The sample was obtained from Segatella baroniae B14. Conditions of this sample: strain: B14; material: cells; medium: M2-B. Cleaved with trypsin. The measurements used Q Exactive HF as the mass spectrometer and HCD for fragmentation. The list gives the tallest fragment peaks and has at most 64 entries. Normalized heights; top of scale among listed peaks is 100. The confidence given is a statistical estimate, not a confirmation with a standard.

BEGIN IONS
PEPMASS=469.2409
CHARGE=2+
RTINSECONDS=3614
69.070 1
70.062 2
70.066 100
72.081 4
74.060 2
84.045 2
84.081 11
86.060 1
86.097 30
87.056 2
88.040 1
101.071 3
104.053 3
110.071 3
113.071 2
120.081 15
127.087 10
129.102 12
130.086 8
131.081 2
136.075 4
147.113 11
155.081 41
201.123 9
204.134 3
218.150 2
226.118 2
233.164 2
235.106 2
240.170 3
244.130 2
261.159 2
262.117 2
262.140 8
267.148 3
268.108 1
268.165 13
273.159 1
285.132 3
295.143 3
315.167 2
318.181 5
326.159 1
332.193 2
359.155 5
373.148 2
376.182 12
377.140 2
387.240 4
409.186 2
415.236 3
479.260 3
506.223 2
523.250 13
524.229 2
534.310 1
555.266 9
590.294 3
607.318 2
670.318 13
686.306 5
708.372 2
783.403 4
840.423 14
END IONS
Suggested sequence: PGLFFNDK
Estimated confidence: secure
Calculated mass: 936.4705 Da | Source protein: Gylcosyl hydrolase 115 C-terminal domain-containing protein (PBR_1604, D8DVJ8) | Protein's organism: Segatella baroniae
Peak assignments: 70.066 (imm. P); 155.081 (b2+); 86.097 (imm. L/I); 120.081 (imm. F); 840.423 (y7+); 268.165 (b3+); 523.250 (y4+); 670.318 (y5+); 129.102 (y1-H2O+); 376.182 (y3+); 147.113 (y1+); 84.081 (imm. K-NH3); 127.087 (a2+); 130.086 (y1-NH3+); 262.140 (y2+); 318.181 (internal GLF); 359.155 (y3-NH3+); 783.403 (y6+); 387.240 (a4+); 267.148 (internal FF-CO); 415.236 (b4+); 295.143 (internal FF); 240.170 (a3+); 87.056 (imm. N); 506.223 (y4-NH3+); 261.159 (internal LF); 262.117 (internal FN); 233.164 (internal LF-CO); 409.186 (internal FFN); 244.130 (y2-H2O+); 88.040 (imm. D)